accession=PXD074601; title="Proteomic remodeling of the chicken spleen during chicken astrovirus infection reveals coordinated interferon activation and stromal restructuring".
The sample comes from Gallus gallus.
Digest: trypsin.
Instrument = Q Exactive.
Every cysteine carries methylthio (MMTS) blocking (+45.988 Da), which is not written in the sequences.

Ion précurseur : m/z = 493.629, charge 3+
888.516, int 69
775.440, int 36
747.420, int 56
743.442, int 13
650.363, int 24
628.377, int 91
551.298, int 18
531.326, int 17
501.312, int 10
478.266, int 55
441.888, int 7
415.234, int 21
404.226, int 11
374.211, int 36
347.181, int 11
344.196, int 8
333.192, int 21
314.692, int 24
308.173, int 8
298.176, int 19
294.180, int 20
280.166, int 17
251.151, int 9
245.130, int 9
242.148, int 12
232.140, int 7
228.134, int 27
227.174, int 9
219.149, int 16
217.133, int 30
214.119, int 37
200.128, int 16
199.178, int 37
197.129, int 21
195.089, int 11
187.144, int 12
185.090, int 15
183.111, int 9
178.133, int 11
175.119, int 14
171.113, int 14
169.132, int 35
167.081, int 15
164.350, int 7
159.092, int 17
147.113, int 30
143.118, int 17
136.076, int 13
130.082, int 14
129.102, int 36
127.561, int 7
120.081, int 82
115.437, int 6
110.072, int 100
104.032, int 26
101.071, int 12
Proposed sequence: ILNIHPSLLPSFK, probability 99%
Modified residues: none | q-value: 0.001 | Order taken from the database: N3-S7, P10-S11
Fragment annotation: 147.113 (y1), 294.180 (y2), 478.266 (y4), 227.174 (b2), 775.440 (b7), 888.516 (b8), 501.312 (b9 2+), 129.102 (y1-H2O), 199.178 (a2), 280.166 (internal-PSL-H2O), 298.176 (internal-PSL), 110.072 (immonium H), 120.081 (immonium F)